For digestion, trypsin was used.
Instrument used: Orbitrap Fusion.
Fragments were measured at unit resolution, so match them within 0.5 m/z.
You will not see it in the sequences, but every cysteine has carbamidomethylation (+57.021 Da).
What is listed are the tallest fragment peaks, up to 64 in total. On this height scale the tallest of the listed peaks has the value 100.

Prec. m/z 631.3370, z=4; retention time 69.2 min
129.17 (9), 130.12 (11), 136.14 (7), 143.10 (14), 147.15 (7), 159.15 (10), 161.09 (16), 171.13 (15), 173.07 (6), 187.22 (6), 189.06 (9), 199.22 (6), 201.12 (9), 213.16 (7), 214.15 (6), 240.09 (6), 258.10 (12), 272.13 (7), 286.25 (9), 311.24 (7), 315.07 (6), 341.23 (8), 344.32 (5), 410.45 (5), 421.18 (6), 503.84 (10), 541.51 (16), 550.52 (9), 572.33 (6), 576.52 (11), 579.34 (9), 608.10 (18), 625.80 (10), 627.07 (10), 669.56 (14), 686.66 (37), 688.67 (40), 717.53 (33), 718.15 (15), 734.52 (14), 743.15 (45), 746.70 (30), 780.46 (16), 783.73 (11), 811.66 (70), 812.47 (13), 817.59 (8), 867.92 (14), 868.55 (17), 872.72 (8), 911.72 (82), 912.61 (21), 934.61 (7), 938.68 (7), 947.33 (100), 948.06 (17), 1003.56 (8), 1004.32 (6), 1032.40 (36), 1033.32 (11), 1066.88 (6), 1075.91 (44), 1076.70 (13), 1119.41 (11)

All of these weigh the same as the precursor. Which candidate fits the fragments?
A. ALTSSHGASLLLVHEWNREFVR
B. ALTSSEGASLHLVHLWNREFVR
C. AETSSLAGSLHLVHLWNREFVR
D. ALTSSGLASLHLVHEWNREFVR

ALTSSGLASLHLVHEWNREFVR, option D. A count of matched b and y ions gives 20 for A, 16 for B, 10 for C and 27 for D.

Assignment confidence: high
Fragment matches: 947.33 [y15^2]; 911.72 [y14^2]; 811.66 [y12^2]; 743.15 [y11^2]; 1075.91 [y18^2]; 688.67 [y17^3]; 686.66 [y10^2]; 1032.40 [y17^2]; 717.53 [y18^3]; 746.70 [y19^3]; 608.10 [y14^3]; 541.51 [y12^3]; 780.46 [y20^3]; 867.92 [y13^2]; 669.56 [y16^3]; 258.10 [a3]; 576.52 [b12^2]; 1119.41 [y19^2]; 783.73 [b21^3]; 503.84 [y7^2]; 159.15 [imm. W]; 627.07 [precursor-H2O^4]; 625.80 [b13^2 or y15-H2O^3]; 579.34 [y13^3]; 550.52 [y4]; 286.25 [b3]; 1003.56 [y16^2]; 421.18 [y3]